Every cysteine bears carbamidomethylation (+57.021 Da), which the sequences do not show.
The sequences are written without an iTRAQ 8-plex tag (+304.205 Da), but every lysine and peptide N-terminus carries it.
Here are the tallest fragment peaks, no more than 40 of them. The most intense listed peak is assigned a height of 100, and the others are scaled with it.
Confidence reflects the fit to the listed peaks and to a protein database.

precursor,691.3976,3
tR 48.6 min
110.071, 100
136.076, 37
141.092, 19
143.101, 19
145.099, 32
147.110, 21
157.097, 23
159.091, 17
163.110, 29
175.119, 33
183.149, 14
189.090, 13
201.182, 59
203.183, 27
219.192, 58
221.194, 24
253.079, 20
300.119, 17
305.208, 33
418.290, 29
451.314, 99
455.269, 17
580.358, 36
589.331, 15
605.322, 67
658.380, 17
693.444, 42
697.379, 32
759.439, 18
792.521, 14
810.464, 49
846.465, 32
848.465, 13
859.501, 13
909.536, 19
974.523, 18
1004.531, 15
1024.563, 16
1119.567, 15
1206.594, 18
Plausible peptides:
#1 FSSALVDNAAVLEK (very high)
Modifications: only the fixed ones
Molecular formula: C79[13C]14H154N22[15N]2O28
Error: -3.1 ppm
Matched intensity: 26%
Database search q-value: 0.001
Protein match: Putative dehydrogenase/reductase SDR family member 4-like (C7M84_001986, A0A3R7P9H1)
Location: 130-143
Organism: Penaeus vannamei
Measured neutral mass: 2071.171 Da
Order not shown by the fragments: F1-A4, N8-A10
Peak identities:
451.314,y1
580.358,y2
693.444,y3
697.379,b4
792.521,y4
810.464,b5
909.536,b6
1024.563,b7

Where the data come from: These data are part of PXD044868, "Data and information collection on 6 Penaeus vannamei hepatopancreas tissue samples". The material is from Penaeus vannamei. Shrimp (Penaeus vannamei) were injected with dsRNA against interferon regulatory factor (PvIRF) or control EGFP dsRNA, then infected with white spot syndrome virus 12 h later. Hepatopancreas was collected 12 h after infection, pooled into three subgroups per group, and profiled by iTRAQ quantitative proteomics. The sample: material: hepatopancreas; treatment: white spot syndrome virus infection; time: 12 h post infection. The proteins underwent trypsin digestion. Instrument of acquisition: Q Exactive HF.